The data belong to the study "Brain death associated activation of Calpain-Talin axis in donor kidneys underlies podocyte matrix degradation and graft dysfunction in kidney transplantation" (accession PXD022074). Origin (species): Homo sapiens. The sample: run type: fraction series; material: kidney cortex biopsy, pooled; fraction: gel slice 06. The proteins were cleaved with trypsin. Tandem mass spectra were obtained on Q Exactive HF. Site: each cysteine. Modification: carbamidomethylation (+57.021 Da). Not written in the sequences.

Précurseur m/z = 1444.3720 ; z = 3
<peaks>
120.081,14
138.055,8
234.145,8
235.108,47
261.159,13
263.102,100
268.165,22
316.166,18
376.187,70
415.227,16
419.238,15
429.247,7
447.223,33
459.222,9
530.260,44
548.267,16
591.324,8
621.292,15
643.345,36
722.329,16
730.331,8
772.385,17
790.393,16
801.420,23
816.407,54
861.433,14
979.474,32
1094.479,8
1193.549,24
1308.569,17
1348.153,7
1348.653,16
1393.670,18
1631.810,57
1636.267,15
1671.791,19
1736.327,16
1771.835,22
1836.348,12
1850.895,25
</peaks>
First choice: DFIATLEAEAFDDVVGETVGKTDYIPLLDVDEKTGNSESK (90%)
Formula: C190H296N44O71 | Calculated monoisotopic mass: 4330.0904 Da | Explained intensity: 72% | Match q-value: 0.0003 | Source protein: Microtubule-associated protein 4 (MAP4, P27816) | Position in protein: 24-63
Peaks accounted for:
120.081 Imm-F
234.145 y2
235.108 a2
261.159 int(FI)
263.102 b2
376.187 b3
447.223 b4
530.260 b5-H2O
548.267 b5
621.292 y6
643.345 b6-H2O
722.329 y7
772.385 b7-H2O
790.393 b7
816.407 y15^2
861.433 b8
979.474 y9
1094.479 y10
1193.549 y11
1308.569 y12
1348.153 y25^2
1348.653 y25^2 13C
1631.810 y15